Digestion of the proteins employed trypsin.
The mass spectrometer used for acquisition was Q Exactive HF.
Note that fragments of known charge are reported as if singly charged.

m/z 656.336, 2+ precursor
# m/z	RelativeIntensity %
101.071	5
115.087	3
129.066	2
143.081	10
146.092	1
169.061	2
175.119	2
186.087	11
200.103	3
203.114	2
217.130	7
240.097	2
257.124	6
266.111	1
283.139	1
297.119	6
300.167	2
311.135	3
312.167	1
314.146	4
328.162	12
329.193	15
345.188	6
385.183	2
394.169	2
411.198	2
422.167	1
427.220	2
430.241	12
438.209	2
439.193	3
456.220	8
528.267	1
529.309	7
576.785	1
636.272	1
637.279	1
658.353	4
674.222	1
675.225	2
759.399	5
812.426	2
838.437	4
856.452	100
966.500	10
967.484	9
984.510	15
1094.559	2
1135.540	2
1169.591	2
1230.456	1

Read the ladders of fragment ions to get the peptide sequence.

From precursor m/z 656.336 and charge 2+, the neutral mass comes to 1310.657 Da.

y series, read from the C-terminus, starting from water plus a proton (19.018):
y1 175.119: +156.101 = R
y3 329.193: +154.074 = a gap that could be G + P
y4 430.241: +101.048 = T
y5 529.309: +99.068 = V
y6 658.353: +129.044 = E
y7 759.399: +101.046 = T
y8 856.452: +97.053 = P
y9 984.510: +128.058 = Q
y11 1169.591: +185.081 = a gap that could be A + N, or G + Q
From the end of the y ladder to the whole peptide (MH+): 142.07 = maybe A + A

Take a proton (1.007) as the start and read the b series from the N-terminus:
b2 143.081: +142.074 = maybe A + A
b3 200.103: +57.022 = G
b4 328.162: +128.059 = Q
b5 456.220: +128.058 = Q

Combined: {142.074}GQQPTEVT{154.074}R. These steps give only the mass of each gap.

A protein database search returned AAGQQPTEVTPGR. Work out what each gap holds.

Gap 142.074 -> AA (142.074)
Gap 154.074 -> PG (154.074)
Whole peptide: calculated 1310.658 Da, measured 1310.657.

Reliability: confident, 99%
Fragment ions: 101.07 -> imm. Q, 115.09 -> a2+, 129.07 -> int. AG, 143.08 -> b2+, 175.12 -> y1+, 186.09 -> int. GQ, 200.10 -> b3+, 257.12 -> int. QQ, 300.17 -> a4+, 311.14 -> b4-NH3+, 312.17 -> y3-NH3+, 314.15 -> int. GQQ, 328.16 -> b4+, 329.19 -> y3+, 385.18 -> int. AGQQ, 411.20 -> int. GQQP, 427.22 -> int. PTEV, 430.24 -> y4+, 438.21 -> b5-H2O+, 439.19 -> b5-NH3+, 456.22 -> b5+, 528.27 -> int. PTEVT, 529.31 -> y5+, 576.79 -> y11-NH3++, 658.35 -> y6+, 759.40 -> y7+, 838.44 -> y8-H2O+, 856.45 -> y8+, 966.50 -> y9-H2O+, 967.48 -> y9-NH3+, 984.51 -> y9+, 1094.56 -> y10-H2O+, 1169.59 -> y11+